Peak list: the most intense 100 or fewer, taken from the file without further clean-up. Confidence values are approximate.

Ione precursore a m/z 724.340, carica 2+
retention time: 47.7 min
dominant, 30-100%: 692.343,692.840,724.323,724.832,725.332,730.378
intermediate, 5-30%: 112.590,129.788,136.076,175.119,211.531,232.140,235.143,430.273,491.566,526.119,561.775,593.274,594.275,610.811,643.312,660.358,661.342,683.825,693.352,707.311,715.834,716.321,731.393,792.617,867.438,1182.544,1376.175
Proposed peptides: {"YVGNM[+15.9949]HGNEVVGR": 0.99}
Monoisotopic mass: 1446.6674 Da; Share of listed intensity explained: 38%; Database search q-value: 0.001; From protein: Peptidase M14 domain-containing protein (TRIADDRAFT_32385, B3SAM1); Precursor neutral mass: 1446.665 Da
Explained peaks:
imm. Y	136.076
y1	175.119
y2	232.140
a2	235.143
y4	430.273
y11^2	593.274
precursor-CH4SO^2	692.343
precursor-CH4SO^2 M+1	692.840
precursor-NH3^2	715.834
y7	730.378
y8	867.438

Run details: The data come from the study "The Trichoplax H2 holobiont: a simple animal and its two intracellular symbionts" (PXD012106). The material is from Trichoplax sp. H2. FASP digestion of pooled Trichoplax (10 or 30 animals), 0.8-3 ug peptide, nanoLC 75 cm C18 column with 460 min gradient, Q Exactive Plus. Conditions of this sample: material: whole animals. Protein cleavage by trypsin. The experiment used HCD for fragmentation.